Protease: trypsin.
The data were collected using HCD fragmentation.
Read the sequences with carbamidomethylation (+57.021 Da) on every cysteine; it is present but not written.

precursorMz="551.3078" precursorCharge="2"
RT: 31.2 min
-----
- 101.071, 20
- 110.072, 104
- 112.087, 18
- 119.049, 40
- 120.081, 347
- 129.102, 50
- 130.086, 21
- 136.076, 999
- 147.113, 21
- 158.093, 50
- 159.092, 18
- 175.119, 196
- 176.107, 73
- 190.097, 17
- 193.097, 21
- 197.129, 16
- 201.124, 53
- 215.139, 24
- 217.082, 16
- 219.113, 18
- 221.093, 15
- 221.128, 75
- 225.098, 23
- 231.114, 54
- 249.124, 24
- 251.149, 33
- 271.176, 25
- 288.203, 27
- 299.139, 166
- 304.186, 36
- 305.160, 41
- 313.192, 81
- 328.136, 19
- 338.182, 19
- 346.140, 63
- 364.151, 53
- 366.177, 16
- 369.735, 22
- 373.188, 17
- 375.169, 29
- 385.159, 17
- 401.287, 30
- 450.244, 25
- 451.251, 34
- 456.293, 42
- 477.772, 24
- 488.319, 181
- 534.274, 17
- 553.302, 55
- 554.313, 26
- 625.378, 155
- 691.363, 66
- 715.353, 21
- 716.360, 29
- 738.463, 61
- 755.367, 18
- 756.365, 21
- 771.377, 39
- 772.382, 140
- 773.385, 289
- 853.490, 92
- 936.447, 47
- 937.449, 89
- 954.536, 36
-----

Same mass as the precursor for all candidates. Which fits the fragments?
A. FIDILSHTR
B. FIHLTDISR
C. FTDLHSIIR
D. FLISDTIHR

Pick C, FTDLHSIIR.

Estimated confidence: 99%
Matched peaks: imm. H = 110.072; imm. R-NH3 = 112.087; imm. F = 120.081; y(1)-NH3+ = 158.093; y(1)+ = 175.119; a(2)+ = 221.128; b(2)-H2O+ = 231.114; b(2)+ = 249.124; y(2)-NH3+ = 271.176; y(2)+ = 288.203; y(5)-H2O++ = 304.186; y(5)++ = 313.192; internal-LHS = 338.182; b(3)-H2O+ = 346.140; b(3)+ = 364.151; internal-DLH = 366.177; y(6)++ = 369.735; y(3)+ = 401.287; y(8)++ = 477.772; y(4)+ = 488.319; y(5)+ = 625.378; y(6)+ = 738.463; y(7)+ = 853.490; y(8)+ = 954.536